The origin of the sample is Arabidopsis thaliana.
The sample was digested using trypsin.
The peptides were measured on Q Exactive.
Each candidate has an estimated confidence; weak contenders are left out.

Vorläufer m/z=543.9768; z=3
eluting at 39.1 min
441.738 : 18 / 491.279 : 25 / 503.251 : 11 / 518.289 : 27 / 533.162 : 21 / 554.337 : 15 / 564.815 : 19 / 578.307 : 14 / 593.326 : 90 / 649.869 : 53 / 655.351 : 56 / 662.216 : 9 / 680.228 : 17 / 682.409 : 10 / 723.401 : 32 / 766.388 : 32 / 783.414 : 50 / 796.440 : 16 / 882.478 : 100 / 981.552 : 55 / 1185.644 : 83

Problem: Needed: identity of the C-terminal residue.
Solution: K, lysine.

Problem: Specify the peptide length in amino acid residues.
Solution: The peptide is 15 residues long.

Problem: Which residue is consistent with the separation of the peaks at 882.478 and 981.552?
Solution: Gap 99.074: valine (V), residue mass 99.068.

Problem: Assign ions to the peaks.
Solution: y5 518.289; y6 655.351; y7 783.414; y8 882.478; y9 981.552; y9++ 491.279; y10++ 564.815; y11 1185.644; y11++ 593.326; y12++ 649.869; y13++ 723.401; y7-NH3 766.388

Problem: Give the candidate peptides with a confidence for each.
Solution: LAFLGFVVQHNVTGK
Estimated confidence: confident
Could also be: none in contention

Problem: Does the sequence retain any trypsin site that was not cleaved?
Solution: None were missed.

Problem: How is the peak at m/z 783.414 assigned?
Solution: Assignment for m/z 783.414: y7, i.e. the last 7 residues (QHNVTGK), charge 1+.

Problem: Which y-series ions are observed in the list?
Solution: y5, y6, y7, y8, y9, y10, y11, y12 and y13.

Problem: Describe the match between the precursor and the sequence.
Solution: The calculated m/z equals 543.9752; accordingly, the error equals +2.9 ppm.